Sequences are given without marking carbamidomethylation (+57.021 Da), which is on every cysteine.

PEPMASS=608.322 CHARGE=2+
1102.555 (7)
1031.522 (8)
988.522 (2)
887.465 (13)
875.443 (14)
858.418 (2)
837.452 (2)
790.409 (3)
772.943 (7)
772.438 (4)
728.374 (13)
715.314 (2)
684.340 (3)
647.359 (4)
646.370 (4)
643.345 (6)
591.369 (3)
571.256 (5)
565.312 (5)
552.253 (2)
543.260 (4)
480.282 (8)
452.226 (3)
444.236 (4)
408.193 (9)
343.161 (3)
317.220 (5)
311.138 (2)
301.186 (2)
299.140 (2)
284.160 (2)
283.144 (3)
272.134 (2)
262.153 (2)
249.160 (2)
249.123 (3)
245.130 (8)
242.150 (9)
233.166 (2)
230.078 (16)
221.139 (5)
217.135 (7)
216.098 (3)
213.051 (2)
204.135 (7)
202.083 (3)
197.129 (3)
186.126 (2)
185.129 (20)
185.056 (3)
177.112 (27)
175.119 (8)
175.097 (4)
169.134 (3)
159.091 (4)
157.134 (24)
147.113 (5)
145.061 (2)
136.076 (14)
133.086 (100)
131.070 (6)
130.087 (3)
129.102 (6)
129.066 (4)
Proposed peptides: {"IAGSPFYYLGK": "99%"}
PTMs: none
Calculated monoisotopic mass: 1214.6336 Da
Backbone bonds with an ion: 10 of 10
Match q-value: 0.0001
Protein match: Uncharacterized protein (A0A8R1WG48)
Species: Bombyx mori
Order taken from the database: none
Fragment assignments:
m/z 147.113: y1
m/z 204.135: y2
m/z 317.220: y3
m/z 480.282: y4
m/z 643.345: y5
m/z 790.409: y6
m/z 887.465: y7
m/z 444.236: y7 2+
m/z 1031.522: y9
m/z 1102.555: y10
m/z 185.129: b2
m/z 242.150: b3
m/z 129.102: y1-H2O
m/z 130.087: y1-NH3
m/z 186.126: y2-H2O
m/z 157.134: a2
m/z 216.098: int AGS
m/z 408.193: int PFY
m/z 571.256: int PFYY
m/z 684.340: int PFYYL
m/z 136.076: immonium Y
Probable co-eluting peptide: DNLFYIYNR [z=2] - y1 175.119, b2 230.078, b3 343.161, y3 452.226, y4 565.312, y5 728.374, y6 875.443, y7 988.522

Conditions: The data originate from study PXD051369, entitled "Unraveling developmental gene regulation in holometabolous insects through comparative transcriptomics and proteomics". In terms of species, the sample is from Bombyx mori. Sample conditions: material: whole animal; time: egg, freshly laid (white); stage: egg. Digested with trypsin. Fragmentation was carried out by HCD, with Orbitrap Exploris 480 as the instrument.